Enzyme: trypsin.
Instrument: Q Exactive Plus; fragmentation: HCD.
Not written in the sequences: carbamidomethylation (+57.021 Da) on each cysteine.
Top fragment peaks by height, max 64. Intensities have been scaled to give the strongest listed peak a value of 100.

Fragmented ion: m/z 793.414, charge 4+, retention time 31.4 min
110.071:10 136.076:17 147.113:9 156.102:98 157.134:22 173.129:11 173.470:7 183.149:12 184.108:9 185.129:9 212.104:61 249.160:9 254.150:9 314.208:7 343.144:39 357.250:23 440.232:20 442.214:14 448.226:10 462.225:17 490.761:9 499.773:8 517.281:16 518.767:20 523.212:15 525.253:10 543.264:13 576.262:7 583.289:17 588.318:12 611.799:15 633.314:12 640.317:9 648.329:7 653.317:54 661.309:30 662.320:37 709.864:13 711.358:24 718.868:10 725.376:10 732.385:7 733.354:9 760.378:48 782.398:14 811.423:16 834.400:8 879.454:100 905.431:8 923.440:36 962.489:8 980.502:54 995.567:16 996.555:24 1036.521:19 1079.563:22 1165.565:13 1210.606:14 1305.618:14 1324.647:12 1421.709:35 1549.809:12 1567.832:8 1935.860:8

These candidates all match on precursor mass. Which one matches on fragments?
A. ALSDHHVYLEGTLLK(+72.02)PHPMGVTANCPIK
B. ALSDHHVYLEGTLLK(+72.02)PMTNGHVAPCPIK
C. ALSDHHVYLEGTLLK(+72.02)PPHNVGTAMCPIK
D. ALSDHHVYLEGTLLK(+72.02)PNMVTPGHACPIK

Result: D, ALSDHHVYLEGTLLK(+72.02)PNMVTPGHACPIK. Matches (b and y ions) = 21 for A, 21 for B, 23 for C and 29 for D.

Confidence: 90%
Peak identities:
ion	m/z
Imm-H	110.07
Imm-Y	136.08
y1	147.11
a2	157.13
int(PN-CO)	184.11
b2	185.13
int(PN)	212.10
b3-H2O	254.15
int(LK(+72.02))	314.21
int(PNM)	343.14
y3	357.25
y8^2	440.23
int(PNMV)	442.21
b8^2	462.23
y9^2	490.76
y4	517.28
b9^2	518.77
int(PGHAC)	523.21
int(K(+72.02)PNM)	543.26
b10^2	583.29
y5	588.32
b11^2	611.80
a6	633.31
int(PNMVTP)	640.32
b12-H2O^2	653.32
b6	661.31
b12^2	662.32
b13-H2O^2	709.86
y13^2	711.36
b13^2	718.87
y6	725.38
a7	732.39
b7	760.38
y7	782.40
y14^2	811.42
y8	879.45
b8-H2O	905.43
b8	923.44
y9-H2O	962.49
y9	980.50
b9	1036.52
y10	1079.56
b10	1165.57
y11	1210.61
b12-H2O	1305.62
y12	1324.65
y13	1421.71
b14	1549.81